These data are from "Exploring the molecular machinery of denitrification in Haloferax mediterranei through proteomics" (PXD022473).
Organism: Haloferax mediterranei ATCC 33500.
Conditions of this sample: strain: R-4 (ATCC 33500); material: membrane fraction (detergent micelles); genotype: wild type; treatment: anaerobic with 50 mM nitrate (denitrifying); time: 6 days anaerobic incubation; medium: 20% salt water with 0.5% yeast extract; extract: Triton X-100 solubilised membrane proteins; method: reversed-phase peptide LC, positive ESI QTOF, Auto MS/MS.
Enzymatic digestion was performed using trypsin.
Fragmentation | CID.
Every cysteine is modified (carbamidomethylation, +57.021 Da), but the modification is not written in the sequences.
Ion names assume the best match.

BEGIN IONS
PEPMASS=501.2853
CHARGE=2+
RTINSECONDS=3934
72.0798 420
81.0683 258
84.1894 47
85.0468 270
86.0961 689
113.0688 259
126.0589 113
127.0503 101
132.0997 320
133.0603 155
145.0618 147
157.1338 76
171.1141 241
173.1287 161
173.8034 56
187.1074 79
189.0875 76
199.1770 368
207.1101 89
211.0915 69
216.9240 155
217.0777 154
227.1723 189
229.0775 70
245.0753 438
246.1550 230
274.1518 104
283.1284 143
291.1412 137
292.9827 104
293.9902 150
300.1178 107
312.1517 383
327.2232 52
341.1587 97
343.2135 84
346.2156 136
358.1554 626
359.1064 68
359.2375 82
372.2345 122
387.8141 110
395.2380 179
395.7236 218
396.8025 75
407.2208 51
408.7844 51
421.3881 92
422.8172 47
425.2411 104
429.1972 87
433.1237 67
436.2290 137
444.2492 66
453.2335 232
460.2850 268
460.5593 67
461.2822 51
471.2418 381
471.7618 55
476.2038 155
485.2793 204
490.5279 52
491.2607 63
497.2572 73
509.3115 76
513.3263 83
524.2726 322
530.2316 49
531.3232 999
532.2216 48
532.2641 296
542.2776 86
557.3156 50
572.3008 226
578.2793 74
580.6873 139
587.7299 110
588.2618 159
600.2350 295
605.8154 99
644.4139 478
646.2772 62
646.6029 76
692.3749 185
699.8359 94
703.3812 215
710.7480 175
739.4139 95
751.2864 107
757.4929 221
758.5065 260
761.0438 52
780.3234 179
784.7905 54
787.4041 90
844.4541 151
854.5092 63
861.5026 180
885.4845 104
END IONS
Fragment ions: 531.3232 -> y5, 86.0961 -> imm. L/I, 358.1554 -> b3, 245.0753 -> b2, 471.2418 -> b4, 524.2726 -> b5-18, 460.2850 -> y4, 453.2335 -> b4-18, 246.1550 -> y2, 757.4929 -> y7, 217.0777 -> a2, 542.2776 -> b5, 359.2375 -> y3, 854.5092 -> y8-18
Rank 1: EDLLATIAR
Confidence: 0.99
Lower-ranked matches: none
Chemical formula: C43H76N12O15
Calculated mass: 1000.5553 Da
Explained intensity: 29%
Bond coverage: 6 of 8
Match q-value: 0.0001
Residues the ladder does not order: E1-D2, A8-R9